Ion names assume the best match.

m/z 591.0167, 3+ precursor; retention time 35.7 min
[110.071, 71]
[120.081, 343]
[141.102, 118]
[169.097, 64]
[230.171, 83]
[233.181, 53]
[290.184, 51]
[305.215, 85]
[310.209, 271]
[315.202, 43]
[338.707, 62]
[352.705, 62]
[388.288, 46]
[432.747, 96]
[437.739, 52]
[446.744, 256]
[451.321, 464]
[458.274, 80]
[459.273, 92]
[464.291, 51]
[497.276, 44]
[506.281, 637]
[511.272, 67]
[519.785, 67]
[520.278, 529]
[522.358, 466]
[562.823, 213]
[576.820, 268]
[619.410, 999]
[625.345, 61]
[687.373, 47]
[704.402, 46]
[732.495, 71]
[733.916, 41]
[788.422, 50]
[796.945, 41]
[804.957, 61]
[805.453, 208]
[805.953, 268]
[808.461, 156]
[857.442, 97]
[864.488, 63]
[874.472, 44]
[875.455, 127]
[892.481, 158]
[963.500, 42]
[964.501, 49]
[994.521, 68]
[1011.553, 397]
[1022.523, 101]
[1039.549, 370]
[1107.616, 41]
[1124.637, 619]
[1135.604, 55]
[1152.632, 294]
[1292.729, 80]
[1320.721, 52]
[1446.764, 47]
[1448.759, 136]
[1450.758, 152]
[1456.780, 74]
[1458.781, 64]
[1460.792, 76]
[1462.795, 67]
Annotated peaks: F immonium (120.08); internal PA-CO (141.10); internal PA (169.10); tag ion (305.22); y3 2+ (310.21); b3 2+ (352.71); b5-H2O 2+ (437.74); b5 2+ (446.74); y1 (451.32); b6-H2O 2+ (511.27); b6 2+ (520.28); y2 (522.36); b7 2+ (576.82); y3 (619.41); b8 2+ (625.35); b3-NH3 (687.37); b3 (704.40); y4 (732.50); b4-NH3 (788.42); b4 (805.45); a5 (864.49); b5-H2O (874.47); b5-NH3 (875.46); b5 (892.48); a6 (1011.55); b6-NH3 (1022.52); b6 (1039.55); a7 (1124.64); b7-NH3 (1135.60); b7 (1152.63); y9-H2O (1292.73); b9 (1320.72)
Candidate sequences:
#1 [TMTpro]-RNETSFLPAK[TMTpro] - 0.99
Mods: a TMTpro tag on the N-terminus and a TMTpro tag on K10
Precursor mass error: -0.1 ppm
Backbone bonds with an ion: 7 of 9
Protein: ATP-dependent DNA helicase DDX31 (DDX31, Q9H8H2)
Position in protein: 151-160
Neutral mass: 1770.028 Da
Order not shown by the fragments: R1-E3

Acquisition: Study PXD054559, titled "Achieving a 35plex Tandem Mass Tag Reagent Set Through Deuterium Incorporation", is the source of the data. The sample is from Homo sapiens. Sample details: material: cells. The protease here was trypsin. Fragmentation used: HCD.